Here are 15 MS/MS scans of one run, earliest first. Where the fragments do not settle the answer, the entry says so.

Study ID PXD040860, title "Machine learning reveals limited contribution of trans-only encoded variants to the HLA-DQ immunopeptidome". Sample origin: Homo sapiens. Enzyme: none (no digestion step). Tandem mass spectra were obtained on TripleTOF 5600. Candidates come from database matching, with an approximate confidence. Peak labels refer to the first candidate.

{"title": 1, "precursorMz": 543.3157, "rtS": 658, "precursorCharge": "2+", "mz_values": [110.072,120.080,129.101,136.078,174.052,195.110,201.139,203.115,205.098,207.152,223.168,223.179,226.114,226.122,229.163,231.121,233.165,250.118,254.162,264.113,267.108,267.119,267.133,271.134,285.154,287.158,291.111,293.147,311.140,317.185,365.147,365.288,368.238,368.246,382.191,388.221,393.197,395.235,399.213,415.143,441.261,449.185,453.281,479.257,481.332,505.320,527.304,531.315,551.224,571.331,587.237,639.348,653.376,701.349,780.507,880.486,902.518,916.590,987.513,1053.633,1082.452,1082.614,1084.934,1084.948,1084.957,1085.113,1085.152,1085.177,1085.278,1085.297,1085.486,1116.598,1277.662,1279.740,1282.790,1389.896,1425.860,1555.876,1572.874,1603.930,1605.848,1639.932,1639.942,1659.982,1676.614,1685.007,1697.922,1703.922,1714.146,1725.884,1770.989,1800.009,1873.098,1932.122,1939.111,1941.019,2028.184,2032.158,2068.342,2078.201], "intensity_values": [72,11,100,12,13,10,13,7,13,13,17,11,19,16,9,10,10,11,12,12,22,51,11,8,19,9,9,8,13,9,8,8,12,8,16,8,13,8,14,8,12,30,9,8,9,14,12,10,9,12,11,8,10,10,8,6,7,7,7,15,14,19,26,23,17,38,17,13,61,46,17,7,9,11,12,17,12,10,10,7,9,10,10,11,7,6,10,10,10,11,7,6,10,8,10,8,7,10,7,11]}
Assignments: none made
Top hit: not identified
Measured neutral mass: 1084.617 Da

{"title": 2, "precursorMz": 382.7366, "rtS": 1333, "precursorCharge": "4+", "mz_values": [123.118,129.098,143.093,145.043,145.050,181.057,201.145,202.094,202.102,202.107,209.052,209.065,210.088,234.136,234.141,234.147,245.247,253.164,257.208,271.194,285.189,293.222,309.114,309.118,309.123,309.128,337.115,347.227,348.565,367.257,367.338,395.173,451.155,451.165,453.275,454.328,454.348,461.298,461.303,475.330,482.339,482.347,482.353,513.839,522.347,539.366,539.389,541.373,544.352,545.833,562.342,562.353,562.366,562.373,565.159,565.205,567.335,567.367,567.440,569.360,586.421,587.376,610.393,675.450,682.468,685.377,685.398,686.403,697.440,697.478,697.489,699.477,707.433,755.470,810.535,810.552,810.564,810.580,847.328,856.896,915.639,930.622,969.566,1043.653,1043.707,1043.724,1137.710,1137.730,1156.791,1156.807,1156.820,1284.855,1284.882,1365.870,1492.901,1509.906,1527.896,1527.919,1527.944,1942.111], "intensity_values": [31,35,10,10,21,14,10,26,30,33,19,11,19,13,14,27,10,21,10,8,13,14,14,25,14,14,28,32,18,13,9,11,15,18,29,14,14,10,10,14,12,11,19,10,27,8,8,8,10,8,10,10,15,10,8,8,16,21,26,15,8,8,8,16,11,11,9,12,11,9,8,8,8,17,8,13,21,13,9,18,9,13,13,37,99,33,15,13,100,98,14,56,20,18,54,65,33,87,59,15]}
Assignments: 234.147 = y2 | 347.227 = y3 | 475.330 = y4 | 562.353 = y5 | 675.450 = y6 | 930.622 = y8 | 1043.707 = y9 | 522.347 = y9++ | 1156.791 = y10 | 1284.855 = y12 | 544.352 = y5-H2O | 513.839 = y9-NH3++ | 1527.944 = precursor | 482.353 = int. LIRV
Top hit: ENGALIRVISKLSK
How sure: 99%
Formula: C67H122N20O20 | Mass error: +1.9 ppm | Explained intensity: 24% | Measured neutral mass: 1526.917 Da | Order taken from the database: E1-N2, G3-A4, R7-V8, S13-K14

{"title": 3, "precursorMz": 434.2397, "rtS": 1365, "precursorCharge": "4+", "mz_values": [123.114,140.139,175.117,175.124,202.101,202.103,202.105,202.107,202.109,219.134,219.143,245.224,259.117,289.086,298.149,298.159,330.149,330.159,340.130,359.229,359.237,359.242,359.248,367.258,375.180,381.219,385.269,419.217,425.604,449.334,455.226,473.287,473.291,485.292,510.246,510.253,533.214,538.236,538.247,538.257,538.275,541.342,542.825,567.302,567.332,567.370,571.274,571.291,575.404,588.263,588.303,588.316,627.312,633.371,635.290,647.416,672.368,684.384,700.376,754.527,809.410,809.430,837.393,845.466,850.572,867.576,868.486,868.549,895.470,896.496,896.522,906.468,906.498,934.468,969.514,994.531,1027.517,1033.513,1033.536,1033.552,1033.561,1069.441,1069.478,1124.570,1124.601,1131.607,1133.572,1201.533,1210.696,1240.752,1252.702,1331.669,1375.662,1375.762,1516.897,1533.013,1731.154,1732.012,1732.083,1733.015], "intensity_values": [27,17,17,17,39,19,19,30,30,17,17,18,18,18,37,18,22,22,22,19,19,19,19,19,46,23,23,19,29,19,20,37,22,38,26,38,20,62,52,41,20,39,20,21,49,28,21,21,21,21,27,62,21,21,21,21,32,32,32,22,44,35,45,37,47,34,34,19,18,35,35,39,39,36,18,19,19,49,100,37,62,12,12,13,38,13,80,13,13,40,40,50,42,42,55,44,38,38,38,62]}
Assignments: 175.117 = y1 | 359.242 = y3 | 473.287 = y4 | 588.316 = y5 | 837.393 = b6 | 419.217 = b6++ | 934.468 = b7 | 1033.536 = b8 | 1375.662 = b11 | 571.291 = y5-NH3 | 684.384 = y6-NH3 | 809.430 = a6 | 906.468 = a7
Top hit: HPPRYWPVLDNALR
How sure: 90%
Formula: C81H120N24O19 | Mass error: +7.8 ppm | Explained intensity: 16% | Taxon: Homo sapiens | Measured neutral mass: 1732.930 Da | Order taken from the database: H1-W6, A12-L13

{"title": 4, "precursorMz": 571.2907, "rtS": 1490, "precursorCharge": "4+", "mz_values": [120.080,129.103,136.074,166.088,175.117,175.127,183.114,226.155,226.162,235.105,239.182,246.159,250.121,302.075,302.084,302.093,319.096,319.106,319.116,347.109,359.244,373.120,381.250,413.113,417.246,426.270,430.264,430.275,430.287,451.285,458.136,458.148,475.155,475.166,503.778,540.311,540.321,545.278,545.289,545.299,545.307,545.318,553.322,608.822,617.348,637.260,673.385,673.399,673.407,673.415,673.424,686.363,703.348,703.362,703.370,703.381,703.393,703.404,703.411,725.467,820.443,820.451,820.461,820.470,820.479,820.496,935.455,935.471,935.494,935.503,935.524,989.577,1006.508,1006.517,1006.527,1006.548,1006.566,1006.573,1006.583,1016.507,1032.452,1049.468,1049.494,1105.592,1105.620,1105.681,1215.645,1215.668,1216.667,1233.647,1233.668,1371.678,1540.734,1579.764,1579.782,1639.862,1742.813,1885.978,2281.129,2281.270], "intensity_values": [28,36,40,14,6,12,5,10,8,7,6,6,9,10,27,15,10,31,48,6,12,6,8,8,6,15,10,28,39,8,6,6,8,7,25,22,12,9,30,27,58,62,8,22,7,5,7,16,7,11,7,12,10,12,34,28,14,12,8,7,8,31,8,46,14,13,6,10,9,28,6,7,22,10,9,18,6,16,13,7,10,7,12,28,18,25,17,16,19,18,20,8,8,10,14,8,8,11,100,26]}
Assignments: 703.362 = y7 | 1006.527 = y9 | 503.778 = y9++ | 1105.592 = y10 | 1233.668 = y11 | 617.348 = y11++ | 226.155 = b2 | 1579.764 = b13 | 1215.668 = y11-H2O | 1216.667 = y11-NH3 | 608.822 = y11-NH3++ | 703.348 = b12-H2O++ | 120.080 = imm F | 136.074 = imm Y
Top hit: KPYECNEQGKVFRVSSSLPN
How sure: 50%
Measured neutral mass: 2281.134 Da

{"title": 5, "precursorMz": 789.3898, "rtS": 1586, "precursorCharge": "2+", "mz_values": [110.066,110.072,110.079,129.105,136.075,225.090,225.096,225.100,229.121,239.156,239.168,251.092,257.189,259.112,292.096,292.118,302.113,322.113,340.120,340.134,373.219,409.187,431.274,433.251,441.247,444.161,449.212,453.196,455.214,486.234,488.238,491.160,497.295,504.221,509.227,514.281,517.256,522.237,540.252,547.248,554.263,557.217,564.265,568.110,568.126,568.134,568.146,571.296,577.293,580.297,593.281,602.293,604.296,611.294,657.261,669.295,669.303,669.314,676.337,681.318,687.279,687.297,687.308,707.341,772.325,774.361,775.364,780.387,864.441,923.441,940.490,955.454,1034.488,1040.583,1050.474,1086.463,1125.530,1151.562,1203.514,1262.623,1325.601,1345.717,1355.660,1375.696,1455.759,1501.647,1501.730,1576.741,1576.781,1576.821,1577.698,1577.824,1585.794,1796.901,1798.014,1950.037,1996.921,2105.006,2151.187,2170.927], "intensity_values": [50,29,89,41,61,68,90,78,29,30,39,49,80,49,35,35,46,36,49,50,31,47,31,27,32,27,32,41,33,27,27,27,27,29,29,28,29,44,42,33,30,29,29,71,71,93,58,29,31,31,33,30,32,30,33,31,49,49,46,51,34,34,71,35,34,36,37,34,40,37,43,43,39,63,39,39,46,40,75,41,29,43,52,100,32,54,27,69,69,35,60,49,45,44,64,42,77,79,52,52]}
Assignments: none made
Top hit: not identified
Measured neutral mass: 1576.765 Da

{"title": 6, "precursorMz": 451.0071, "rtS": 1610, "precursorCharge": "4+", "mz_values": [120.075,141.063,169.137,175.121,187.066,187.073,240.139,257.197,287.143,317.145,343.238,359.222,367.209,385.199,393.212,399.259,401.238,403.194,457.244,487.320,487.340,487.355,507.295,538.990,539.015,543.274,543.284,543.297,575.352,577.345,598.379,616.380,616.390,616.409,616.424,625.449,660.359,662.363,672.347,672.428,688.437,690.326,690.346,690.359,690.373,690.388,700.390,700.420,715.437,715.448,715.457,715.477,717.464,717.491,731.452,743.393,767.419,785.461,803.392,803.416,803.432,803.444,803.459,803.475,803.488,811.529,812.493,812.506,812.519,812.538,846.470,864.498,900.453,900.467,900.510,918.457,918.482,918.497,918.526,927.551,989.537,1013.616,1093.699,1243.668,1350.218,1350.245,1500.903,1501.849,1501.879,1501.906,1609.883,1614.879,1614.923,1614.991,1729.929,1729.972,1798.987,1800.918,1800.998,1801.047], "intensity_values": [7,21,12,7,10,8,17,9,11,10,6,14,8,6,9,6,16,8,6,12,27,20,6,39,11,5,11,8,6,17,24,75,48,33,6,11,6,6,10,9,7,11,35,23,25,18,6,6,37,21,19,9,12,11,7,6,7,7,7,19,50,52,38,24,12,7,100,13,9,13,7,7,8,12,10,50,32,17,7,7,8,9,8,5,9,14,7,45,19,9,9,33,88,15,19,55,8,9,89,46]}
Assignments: 175.121 = y1 | 487.340 = y4 | 616.380 = y5 | 715.448 = y6 | 812.493 = y7 | 927.551 = y8 | 1501.849 = y13 | 1614.923 = y14 | 538.990 = y14+++ | 1729.972 = y15 | 577.345 = y15+++ | 187.073 = b2 | 660.359 = b6 | 989.537 = b9 | 598.379 = y5-H2O | 743.393 = b7-H2O | 1609.883 = b15-NH3 | 1800.998 = precursor
Top hit: ADLFRGTLDPVEKALR
How sure: 99%
Formula: C80H133N23O24 | Mass error: +5.5 ppm | Explained intensity: 34% | Taxon: Homo sapiens | Measured neutral mass: 1799.999 Da | Order taken from the database: F4-G6, T7-L8, K13-L15

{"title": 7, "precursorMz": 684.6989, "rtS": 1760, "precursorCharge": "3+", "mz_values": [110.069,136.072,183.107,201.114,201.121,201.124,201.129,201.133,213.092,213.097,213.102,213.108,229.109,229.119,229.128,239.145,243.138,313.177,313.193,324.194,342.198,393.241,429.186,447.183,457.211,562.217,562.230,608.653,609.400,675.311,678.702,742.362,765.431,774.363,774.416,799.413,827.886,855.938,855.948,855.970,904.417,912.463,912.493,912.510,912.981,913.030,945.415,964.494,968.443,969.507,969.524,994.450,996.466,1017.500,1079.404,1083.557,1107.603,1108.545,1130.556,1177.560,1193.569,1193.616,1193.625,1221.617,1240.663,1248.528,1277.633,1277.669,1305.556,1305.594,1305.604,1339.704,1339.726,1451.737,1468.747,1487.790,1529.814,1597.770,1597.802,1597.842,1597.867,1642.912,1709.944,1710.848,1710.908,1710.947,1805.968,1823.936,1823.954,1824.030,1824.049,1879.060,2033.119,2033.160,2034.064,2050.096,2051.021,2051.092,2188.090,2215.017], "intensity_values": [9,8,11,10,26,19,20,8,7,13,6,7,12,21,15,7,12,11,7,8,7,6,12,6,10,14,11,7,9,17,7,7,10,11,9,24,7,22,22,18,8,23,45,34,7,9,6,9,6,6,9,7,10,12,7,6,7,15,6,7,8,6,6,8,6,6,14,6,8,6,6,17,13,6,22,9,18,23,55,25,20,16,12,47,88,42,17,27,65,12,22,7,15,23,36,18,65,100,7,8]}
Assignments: 213.108 = y3++ | 969.507 = y7 | 1240.663 = y9 | 1339.704 = y10 | 1468.747 = y11 | 1597.802 = y12 | 799.413 = y12++ | 1710.908 = y13 | 855.948 = y13++ | 1823.954 = y14 | 912.493 = y14++ | 608.653 = y14+++ | 229.119 = b2 | 342.198 = b3 | 1083.557 = b9 | 1451.737 = y11-NH3 | 1805.968 = y14-H2O | 324.194 = b3-H2O | 201.124 = a2 | 678.702 = precursor-H2O+++ | 912.981 = y14++ isotope
Top hit: EVILEEVRDFQLRDKY
How sure: 99%
Formula: C92H146N24O29 | Mass error: +3.0 ppm | Explained intensity: 28% | Taxon: Homo sapiens | Measured neutral mass: 2051.075 Da | Order taken from the database: E1-V2, R8-D9, F10-R13, D14-Y16

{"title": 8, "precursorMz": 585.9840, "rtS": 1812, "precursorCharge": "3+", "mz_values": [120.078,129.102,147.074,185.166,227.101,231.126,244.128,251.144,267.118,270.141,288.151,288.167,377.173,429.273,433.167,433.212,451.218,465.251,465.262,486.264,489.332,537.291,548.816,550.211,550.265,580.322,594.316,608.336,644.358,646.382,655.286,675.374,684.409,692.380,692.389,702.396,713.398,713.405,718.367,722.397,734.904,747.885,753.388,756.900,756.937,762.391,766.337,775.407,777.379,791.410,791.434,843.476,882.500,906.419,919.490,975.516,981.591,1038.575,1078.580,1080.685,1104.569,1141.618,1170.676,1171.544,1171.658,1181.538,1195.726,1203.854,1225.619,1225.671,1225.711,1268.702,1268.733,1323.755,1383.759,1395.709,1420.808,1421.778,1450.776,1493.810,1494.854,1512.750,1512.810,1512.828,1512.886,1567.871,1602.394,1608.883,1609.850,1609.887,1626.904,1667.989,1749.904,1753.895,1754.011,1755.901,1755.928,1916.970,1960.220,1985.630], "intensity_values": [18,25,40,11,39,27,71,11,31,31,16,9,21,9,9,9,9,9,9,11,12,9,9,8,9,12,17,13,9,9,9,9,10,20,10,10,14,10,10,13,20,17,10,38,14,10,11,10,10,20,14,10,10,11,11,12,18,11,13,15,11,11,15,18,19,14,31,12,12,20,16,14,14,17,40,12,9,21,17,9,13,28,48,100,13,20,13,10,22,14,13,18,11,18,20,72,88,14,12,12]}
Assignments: 147.074 = y1 | 244.128 = y2 | 1078.580 = y9 | 734.904 = y12++ | 1567.871 = y13 | 288.151 = b3 | 550.265 = b5 | 791.434 = b7 | 919.490 = b8 | 1268.733 = b11 | 1383.759 = b12 | 692.389 = b12++ | 1512.810 = b13 | 756.900 = b13++ | 1609.850 = b14 | 227.101 = y2-NH3 | 1450.776 = y12-H2O | 775.407 = y13-H2O++ | 270.141 = b3-H2O | 1038.575 = b9-H2O | 1494.854 = b13-H2O | 747.885 = b13-H2O++ | 580.322 = precursor-NH3+++ | 1755.928 = precursor | 465.251 = int. HLVD | 120.078 = imm F
Top hit: STVFDKLKHLVDEPQ
How sure: 98%
Formula: C79H126N20O25 | Mass error: +5.6 ppm | Explained intensity: 36% | Taxon: Bos taurus | Measured neutral mass: 1754.930 Da | Order taken from the database: S1-T2, F4-D5, H9-V11

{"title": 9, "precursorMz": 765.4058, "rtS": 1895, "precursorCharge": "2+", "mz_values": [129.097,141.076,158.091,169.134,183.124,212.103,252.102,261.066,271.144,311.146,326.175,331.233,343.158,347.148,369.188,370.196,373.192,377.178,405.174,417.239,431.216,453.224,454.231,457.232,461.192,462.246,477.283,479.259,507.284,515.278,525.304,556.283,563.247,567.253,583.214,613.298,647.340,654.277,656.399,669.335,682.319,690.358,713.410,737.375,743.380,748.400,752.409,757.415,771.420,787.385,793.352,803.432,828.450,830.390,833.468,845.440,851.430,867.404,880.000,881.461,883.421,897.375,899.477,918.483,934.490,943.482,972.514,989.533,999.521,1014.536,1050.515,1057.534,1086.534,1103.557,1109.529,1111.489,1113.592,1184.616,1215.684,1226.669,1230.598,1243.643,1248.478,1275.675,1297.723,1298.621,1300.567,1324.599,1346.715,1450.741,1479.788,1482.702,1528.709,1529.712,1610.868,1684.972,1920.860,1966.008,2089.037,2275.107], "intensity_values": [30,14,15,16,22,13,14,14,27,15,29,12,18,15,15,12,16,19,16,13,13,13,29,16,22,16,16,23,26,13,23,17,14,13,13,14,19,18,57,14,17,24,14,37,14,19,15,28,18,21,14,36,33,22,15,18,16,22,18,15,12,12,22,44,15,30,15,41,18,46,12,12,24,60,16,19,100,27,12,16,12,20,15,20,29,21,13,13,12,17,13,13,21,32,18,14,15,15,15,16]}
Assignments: 417.239 = y4 | 757.415 = b7 | 828.450 = b8 | 943.482 = b9 | 1014.536 = b10 | 1113.592 = b11 | 1226.669 = b12 | 1297.723 = b13
Top hit: KDTELGIADAVIAVD
How sure: 80%
Measured neutral mass: 1528.797 Da

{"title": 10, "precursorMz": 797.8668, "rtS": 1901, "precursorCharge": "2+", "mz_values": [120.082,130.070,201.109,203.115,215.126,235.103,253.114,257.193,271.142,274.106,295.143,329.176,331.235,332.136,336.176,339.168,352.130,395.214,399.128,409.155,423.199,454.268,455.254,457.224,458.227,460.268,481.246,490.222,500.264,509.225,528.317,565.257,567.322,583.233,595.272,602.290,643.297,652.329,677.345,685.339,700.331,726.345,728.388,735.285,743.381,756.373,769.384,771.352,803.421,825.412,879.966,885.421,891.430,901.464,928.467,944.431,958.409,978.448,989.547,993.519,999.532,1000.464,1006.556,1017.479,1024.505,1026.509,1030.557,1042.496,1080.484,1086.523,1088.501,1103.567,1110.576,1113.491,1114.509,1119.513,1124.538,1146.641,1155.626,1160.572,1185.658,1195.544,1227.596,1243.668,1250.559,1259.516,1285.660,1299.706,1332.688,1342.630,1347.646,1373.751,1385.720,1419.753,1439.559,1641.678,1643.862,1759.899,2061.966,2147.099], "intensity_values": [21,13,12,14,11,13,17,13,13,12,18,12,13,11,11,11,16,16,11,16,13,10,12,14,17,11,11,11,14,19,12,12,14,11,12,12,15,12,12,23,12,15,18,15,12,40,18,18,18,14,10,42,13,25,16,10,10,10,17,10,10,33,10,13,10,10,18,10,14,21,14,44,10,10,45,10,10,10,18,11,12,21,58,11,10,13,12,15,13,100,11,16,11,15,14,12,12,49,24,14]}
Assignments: 253.114 = y2 | 481.246 = y4 | 595.272 = y5 | 457.224 = b4 | 643.297 = b5 | 756.373 = b6 | 885.421 = b7 | 1000.464 = b8 | 1114.509 = b9 | 1227.596 = b10 | 1342.630 = b11 | 235.103 = y2-H2O | 728.388 = a6 | 1086.523 = a9 | 120.082 = imm F
Top hit: DGQRWIEDNLDFS
How sure: 98%
Formula: C69H99N19O25 | Mass error: +8.2 ppm | Explained intensity: 28% | Taxon: Homo sapiens | Measured neutral mass: 1593.719 Da | Order taken from the database: D1-R4, F12-S13

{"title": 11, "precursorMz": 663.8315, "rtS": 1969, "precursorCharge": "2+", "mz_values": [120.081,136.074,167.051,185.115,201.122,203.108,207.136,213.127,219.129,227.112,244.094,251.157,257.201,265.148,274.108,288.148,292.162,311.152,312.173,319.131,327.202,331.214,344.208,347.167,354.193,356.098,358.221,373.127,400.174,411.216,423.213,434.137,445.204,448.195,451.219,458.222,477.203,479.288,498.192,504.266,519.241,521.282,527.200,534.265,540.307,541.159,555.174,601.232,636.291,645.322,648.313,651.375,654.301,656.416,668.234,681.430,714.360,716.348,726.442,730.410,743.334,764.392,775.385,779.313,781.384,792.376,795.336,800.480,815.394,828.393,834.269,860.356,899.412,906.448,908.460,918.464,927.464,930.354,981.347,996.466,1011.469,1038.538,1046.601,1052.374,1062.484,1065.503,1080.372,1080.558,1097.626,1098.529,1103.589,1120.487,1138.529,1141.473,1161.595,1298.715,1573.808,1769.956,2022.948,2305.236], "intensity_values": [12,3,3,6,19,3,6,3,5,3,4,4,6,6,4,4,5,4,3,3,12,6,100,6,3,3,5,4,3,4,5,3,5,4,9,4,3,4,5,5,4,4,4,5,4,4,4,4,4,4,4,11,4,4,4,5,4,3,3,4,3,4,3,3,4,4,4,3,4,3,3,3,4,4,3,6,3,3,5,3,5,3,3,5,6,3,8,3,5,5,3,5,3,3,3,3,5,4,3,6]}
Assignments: 265.148 = y2 | 358.221 = b3 | 714.360 = b7 | 828.393 = b8 | 899.412 = b9 | 1062.484 = b10 | 1161.595 = b11 | 120.081 = imm F | 136.074 = imm Y
Top hit: FIPGQGNNAYVF
How sure: 80%
Measured neutral mass: 1325.648 Da

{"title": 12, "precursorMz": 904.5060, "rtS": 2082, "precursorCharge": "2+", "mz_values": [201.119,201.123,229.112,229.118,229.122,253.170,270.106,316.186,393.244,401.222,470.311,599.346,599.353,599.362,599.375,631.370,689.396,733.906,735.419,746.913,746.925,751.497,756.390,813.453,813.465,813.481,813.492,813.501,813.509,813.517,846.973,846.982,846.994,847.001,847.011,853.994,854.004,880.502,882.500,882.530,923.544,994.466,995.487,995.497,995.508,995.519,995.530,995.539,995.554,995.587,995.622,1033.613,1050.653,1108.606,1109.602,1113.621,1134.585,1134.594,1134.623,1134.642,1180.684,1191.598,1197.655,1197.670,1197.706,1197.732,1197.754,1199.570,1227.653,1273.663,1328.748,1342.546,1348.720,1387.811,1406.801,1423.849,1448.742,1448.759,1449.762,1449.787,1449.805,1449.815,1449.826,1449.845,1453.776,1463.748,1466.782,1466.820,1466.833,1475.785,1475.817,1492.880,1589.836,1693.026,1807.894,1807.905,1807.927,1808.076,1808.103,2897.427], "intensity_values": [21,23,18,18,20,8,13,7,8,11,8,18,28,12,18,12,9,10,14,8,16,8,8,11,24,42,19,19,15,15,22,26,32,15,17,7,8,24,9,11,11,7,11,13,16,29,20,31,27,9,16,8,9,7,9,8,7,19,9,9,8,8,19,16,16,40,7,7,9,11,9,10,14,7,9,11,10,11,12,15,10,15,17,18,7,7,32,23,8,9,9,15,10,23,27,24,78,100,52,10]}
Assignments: 316.186 = y3 | 813.481 = y7 | 1197.706 = y10 | 599.353 = y10++ | 1466.782 = y13 | 733.906 = y13++ | 1693.026 = y15 | 846.982 = y15++ | 229.118 = b2 | 880.502 = b8 | 995.519 = b9 | 1108.606 = b10 | 746.913 = b13++ | 1589.836 = b14 | 1180.684 = y10-NH3 | 1448.759 = y13-H2O | 1449.762 = y13-NH3 | 1475.785 = b13-NH3 | 201.123 = a2 | 270.106 = int. PGD | 1109.602 = b10 isotope
Top hit: DLIPGDLRDLRVEPVT
How sure: 99%
Formula: C79H134N22O26 | Mass error: +7.5 ppm | Explained intensity: 22% | Taxon: Homo sapiens | Measured neutral mass: 1806.997 Da | Order taken from the database: P4-D6, L7-R8, R11-E13, V15-T16

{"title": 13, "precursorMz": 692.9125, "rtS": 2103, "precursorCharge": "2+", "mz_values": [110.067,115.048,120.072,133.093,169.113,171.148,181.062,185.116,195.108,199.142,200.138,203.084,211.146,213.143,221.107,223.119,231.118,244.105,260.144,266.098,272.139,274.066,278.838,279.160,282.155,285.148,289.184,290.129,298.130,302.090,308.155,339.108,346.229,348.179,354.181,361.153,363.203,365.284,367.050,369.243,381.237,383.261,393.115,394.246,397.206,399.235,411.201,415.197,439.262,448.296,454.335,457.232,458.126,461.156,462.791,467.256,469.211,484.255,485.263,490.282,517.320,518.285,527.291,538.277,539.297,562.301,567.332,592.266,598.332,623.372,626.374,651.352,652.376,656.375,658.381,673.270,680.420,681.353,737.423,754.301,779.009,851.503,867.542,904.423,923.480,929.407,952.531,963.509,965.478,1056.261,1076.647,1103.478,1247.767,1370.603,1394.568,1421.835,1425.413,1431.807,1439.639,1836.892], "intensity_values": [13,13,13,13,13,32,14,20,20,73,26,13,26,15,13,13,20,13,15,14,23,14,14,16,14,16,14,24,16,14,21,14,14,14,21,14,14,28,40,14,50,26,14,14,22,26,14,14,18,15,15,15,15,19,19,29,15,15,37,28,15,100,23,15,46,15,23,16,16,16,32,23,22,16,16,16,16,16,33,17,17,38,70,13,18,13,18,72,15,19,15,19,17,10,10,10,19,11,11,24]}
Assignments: 221.107 = y2 | 308.155 = y3 | 518.285 = y5 | 199.142 = b2 | 383.261 = b4 | 867.542 = b9 | 290.129 = y3-H2O | 567.332 = b6-NH3 | 680.420 = b7-NH3 | 737.423 = b8-NH3 | 1247.767 = b13-H2O | 171.148 = a2
Top hit: VVIASNIGLPISTT
How sure: 75%
Measured neutral mass: 1383.810 Da

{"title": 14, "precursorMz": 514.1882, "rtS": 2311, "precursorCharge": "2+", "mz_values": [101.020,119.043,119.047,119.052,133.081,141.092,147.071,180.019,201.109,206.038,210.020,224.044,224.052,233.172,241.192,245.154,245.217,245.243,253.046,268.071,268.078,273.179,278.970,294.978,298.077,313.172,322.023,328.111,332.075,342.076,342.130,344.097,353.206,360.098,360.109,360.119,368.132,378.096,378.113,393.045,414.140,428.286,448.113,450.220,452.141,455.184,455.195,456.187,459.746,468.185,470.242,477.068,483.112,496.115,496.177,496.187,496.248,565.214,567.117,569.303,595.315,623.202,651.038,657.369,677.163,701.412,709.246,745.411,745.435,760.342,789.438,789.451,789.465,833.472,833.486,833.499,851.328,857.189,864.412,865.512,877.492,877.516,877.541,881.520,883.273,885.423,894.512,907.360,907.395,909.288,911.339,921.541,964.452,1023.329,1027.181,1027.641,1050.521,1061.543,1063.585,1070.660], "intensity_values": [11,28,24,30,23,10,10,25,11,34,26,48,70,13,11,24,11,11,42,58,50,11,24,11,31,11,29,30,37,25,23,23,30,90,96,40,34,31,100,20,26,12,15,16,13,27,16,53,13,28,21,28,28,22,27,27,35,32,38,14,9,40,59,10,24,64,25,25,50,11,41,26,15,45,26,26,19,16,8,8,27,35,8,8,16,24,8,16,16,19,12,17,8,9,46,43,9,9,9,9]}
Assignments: none made
Top hit: unidentified
Measured neutral mass: 1026.362 Da

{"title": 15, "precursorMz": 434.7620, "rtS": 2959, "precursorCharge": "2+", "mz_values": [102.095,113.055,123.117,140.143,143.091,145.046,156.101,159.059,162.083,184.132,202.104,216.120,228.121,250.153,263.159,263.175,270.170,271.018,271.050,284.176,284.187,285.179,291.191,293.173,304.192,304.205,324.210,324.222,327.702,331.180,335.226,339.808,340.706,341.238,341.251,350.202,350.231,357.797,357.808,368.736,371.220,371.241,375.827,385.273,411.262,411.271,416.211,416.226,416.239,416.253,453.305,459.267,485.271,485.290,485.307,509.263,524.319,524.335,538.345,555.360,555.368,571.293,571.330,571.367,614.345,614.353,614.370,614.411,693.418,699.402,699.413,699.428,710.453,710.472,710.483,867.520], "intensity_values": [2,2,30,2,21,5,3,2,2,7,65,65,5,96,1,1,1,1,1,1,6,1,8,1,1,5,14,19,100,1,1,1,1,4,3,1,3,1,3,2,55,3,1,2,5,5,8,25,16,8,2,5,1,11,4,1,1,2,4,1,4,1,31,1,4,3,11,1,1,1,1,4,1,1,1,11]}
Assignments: none made
Top hit: unidentified
Measured neutral mass: 867.509 Da